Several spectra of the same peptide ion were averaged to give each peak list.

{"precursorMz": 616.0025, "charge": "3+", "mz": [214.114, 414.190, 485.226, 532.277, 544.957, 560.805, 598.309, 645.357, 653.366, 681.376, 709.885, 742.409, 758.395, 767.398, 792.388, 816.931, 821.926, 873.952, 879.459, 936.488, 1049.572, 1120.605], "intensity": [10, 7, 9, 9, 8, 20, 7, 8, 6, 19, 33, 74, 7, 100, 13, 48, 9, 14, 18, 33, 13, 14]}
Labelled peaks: 532.277: y6 | 645.357: y7 +L | 742.409: y8 +P | 879.459: y9 +H | 936.488: y10 +G | 1049.572: y11 +L | 1120.605: y12 +A | 560.805: y12^2 | 681.376: y15^2 +GAI | 709.885: y16^2 +G | 767.398: y17^2 +N[+0.9840] | 816.931: y18^2 +V | 544.957: y18^3 | 873.952: y19^2 +N | 214.114: b2 +VN | 485.226: b5 +VN[+0.9840]G | 758.395: y17-H2O^2
First choice: VNVN[+0.9840]GGAIALGHPLGATGAR
Assignment confidence: 0.99
Mods: deamidation on N4
Chemical formula: C79H132N26O25
Monoisotopic mass: 1844.9857 Da
Intensity explained: 91%
Bonds covered: 12 of 19

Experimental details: The sample comes from Zea mays. Fragmentation technique: CID.